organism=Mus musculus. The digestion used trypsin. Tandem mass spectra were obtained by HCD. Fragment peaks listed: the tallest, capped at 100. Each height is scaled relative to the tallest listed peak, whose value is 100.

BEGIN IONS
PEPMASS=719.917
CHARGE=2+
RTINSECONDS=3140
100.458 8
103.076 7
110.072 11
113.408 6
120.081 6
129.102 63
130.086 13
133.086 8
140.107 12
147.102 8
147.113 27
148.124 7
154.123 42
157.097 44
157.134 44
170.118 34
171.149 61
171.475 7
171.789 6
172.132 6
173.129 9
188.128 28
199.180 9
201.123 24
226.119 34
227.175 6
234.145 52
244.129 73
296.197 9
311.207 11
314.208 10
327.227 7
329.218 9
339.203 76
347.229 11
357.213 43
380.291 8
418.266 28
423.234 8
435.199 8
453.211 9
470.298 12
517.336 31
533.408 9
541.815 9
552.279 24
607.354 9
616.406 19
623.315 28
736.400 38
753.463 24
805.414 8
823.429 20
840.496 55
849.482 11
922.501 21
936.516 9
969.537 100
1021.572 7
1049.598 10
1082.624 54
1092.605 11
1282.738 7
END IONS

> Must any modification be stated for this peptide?
Yep: carbamylation on the N-terminus.

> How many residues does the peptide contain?
The peptide has 13 residues.

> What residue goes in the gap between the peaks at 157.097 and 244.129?
Delta = 87.032; match: serine (S) (residue mass 87.032).

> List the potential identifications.
- [Carbamyl]-LSLIESHVVALSK (strong)

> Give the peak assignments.
147.11 is y1, 234.15 is y2, 347.23 is y3, 418.27 is y4, 517.34 is y5, 616.41 is y6, 753.46 is y7, 840.50 is y8, 969.54 is y9, 1082.62 is y10, 541.82 is y10^2, 1282.74 is y12, 157.10 is b1, 244.13 is b2, 357.21 is b3, 470.30 is b4, 823.43 is b7, 922.50 is b8, 1021.57 is b9, 1092.61 is b10, 130.09 is y1-17, 226.12 is b2-18, 339.20 is b3-18, 805.41 is b7-18, 129.10 is a1, 329.22 is a3, 173.13 is SL-28 internal, 199.18 is LI-28 internal, 201.12 is SL internal, 227.18 is LI internal, 296.20 is SLI-18 internal, 314.21 is SLI internal, 423.23 is SHVV internal, 453.21 is ESHV internal, 110.07 is imm(H)

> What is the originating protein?
EF-hand calcium-binding domain-containing protein 14 (Efcab14, Q8BGQ6), residues 299 to 311.

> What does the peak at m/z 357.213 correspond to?
The peak at m/z 357.213 comes from b3, that is, the first 3 residues (LSL), charge 1+.

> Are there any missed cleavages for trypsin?
It has none.